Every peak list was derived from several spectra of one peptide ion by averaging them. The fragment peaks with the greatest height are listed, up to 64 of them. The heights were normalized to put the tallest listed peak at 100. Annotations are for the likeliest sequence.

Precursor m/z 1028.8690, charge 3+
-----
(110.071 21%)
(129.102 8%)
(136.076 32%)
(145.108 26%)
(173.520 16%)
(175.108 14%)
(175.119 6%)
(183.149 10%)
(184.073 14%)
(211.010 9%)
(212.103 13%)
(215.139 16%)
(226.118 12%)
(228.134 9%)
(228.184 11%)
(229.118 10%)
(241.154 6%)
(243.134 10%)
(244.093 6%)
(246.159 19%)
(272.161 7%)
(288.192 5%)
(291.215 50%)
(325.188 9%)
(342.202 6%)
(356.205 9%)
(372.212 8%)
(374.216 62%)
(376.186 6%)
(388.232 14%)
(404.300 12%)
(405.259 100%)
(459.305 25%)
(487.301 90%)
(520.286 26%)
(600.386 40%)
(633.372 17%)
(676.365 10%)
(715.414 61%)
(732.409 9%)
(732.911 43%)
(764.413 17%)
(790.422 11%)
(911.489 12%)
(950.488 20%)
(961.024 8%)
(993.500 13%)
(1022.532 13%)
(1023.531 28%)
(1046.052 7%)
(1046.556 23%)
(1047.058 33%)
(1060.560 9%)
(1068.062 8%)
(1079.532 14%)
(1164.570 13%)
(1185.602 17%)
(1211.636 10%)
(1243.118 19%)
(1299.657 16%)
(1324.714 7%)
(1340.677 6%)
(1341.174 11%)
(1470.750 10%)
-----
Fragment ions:
  136.076 Y immonium
  145.108 intact tag
  215.139 internal-IE-CO
  229.118 internal-ID
  243.134 internal-IE
  246.159 b1
  291.215 y1
  342.202 internal-IID
  356.205 b2-H2O
  374.216 b2
  388.232 y2-NH3
  405.259 y2
  459.305 a3
  487.301 b3
  520.286 y3
  600.386 b4
  633.372 y4
  676.365 y8++
  715.414 b5
  732.911 y9++
  764.413 y5
  790.422 y10++
  911.489 y12++
  950.488 y6
  961.024 y13++
  993.500 b7
  1046.556 y15++
  1047.058 y15++ 13C
  1068.062 b16++
  1079.532 y7
  1164.570 b9
  1185.602 y17++
  1243.118 y18++
  1299.657 y19++
  1340.677 b20++
  1341.174 b20++ 13C
Possible identities:
* [iTRAQ4plex]-TQIIDYDGNVIEDLK[iTRAQ4plex]EWMIDNK[iTRAQ4plex] (confidence 99%)
Monoisotopic mass: 3083.5851 Da | Bond coverage: 18 of 21 | Protein's organism: Plasmodium falciparum | Residues whose order the peaks leave open: Y6-D7, G8-N9, I11-E12

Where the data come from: Organism: Plasmodium falciparum. Fragmentation technique: HCD.